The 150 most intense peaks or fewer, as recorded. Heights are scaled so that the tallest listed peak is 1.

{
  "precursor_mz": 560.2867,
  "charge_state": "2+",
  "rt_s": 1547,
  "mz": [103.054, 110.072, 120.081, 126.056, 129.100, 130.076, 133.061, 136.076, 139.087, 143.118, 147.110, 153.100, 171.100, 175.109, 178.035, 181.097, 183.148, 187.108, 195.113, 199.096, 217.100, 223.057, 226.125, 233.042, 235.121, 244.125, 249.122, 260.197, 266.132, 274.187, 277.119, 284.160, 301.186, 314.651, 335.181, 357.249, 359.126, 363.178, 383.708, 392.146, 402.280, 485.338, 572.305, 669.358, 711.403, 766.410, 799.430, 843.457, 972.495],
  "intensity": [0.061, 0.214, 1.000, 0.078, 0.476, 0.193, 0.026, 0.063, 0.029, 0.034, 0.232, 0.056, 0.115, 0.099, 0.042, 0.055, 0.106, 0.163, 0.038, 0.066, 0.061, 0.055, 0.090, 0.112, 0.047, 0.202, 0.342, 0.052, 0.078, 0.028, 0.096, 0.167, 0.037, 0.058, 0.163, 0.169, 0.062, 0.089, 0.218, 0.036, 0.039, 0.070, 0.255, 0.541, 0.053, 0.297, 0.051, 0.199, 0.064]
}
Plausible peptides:
1. FEDQDKPLK (confidence 99%)
Mods: none | Formula: C50H78N12O17 | Precursor error: -1.7 ppm | Backbone bonds with an ion: 7 of 8 | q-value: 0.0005 | Precursor neutral mass: 1118.559 Da
Identified fragments: 120.081 imm F, 147.110 y1, 249.122 a2, 260.197 y2, 277.119 b2, 357.249 y3, 392.146 b3, 485.338 y4, 711.403 y6-NH3, 843.457 y7, 972.495 y8

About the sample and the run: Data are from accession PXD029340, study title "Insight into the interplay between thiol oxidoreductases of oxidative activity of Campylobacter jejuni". Sample source (organism): Campylobacter jejuni subsp. jejuni 81116. Periplasmic extracts (TSE osmotic shock), TCA precipitation, TCEP reduction, MMTS blocking, trypsin digestion, Oasis SPE; nanoAcquity UPLC BEH C18 (160 min ACN gradient) coupled to Q Exactive; pooled samples also measured in three m/z ranges. Proteolysis was carried out with trypsin. The mass spectrometer was Q Exactive.